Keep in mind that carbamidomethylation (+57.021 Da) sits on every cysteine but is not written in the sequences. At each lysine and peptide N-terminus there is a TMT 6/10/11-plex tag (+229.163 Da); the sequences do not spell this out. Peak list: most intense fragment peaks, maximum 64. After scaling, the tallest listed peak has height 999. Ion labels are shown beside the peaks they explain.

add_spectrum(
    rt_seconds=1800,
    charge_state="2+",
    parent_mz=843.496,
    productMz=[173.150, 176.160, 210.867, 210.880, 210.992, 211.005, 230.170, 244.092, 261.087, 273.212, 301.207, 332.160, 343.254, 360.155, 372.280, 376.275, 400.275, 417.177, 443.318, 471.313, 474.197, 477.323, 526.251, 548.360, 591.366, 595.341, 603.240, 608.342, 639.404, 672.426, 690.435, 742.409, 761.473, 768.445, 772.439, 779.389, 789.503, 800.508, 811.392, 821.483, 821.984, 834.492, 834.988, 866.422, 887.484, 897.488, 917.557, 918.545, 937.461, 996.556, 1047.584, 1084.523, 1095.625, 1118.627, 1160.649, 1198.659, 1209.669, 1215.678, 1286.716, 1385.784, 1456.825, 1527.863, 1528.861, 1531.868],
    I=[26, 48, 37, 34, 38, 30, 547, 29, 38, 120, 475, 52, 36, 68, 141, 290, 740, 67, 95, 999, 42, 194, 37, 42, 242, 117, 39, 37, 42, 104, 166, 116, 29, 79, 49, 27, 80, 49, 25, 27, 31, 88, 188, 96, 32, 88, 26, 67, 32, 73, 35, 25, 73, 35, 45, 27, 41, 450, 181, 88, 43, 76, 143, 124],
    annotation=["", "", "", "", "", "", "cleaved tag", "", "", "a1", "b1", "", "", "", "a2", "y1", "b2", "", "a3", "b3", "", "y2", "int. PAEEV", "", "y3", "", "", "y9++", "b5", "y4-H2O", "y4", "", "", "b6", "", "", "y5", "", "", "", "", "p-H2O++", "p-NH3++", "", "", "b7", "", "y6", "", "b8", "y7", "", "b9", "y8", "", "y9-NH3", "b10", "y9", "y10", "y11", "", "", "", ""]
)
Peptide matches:
  AVAPAEEVVNTK 99%
Modified residues: only the fixed ones
Theoretical neutral mass: 1684.9765 Da
Matched intensity: 77%
Bond coverage: 11 of 11
Source protein: RNA polymerase sigma factor SigA (sigA, A0A6P1ZME2)
Residues: 504-515
Organism: Oceanidesulfovibrio marinus
Order not fixed by the main ion series: none

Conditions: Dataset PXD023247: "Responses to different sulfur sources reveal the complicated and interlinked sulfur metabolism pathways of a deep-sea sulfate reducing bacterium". The biological source of the sample is Oceanidesulfovibrio marinus. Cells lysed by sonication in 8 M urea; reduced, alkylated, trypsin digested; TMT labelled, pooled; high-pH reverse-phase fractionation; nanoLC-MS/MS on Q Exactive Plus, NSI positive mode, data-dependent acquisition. Digestion: trypsin. Spectra were acquired by HCD fragmentation; the instrument was Q Exactive Plus.